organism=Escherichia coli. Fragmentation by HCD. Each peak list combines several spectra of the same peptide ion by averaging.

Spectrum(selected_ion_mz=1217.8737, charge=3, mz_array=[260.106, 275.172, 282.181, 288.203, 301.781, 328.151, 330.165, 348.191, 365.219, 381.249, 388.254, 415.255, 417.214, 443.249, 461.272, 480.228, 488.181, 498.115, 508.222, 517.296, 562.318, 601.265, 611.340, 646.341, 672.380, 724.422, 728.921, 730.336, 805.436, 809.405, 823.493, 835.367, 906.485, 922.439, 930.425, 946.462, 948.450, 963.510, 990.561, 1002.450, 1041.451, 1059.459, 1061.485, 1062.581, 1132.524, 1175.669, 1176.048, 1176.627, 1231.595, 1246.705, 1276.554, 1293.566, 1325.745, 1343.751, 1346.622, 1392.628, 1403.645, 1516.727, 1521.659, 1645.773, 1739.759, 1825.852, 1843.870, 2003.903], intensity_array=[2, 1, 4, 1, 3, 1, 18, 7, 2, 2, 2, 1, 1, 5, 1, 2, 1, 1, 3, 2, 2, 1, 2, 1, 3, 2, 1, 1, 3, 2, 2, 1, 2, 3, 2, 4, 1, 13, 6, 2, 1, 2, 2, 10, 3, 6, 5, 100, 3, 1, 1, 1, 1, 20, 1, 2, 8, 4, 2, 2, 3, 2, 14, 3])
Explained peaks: {"y2": 275.172, "y3": 388.254, "y4": 517.296, "y5": 646.341, "y6": 809.405, "y7": 946.462, "y8": 1061.485, "y9": 1132.524, "y10": 1231.595, "y11": 1346.622, "y12": 1403.645, "y13": 1516.727, "y14": 1645.773, "y16": 1843.870, "y16++": 922.439, "y17": 2003.903, "y17++": 1002.450, "y20++": 1176.048, "y16-H2O": 1825.852, "int. PTE": 328.151, "int. TFV": 348.191, "int. C(+57.02)PTE": 488.181, "int. TFVC(+57.02)": 508.222}
Suggested sequence: SVFFFY(+79.97)PADFTFVC(+57.02)PTELGDVADHYEELQK 0.55; alternatively S(+79.97)VFFFYPADFTFVC(+57.02)PTELGDVADHYEELQK 0.30; alternatively SVFFFYPADFT(+79.97)FVC(+57.02)PTELGDVADHYEELQK 0.10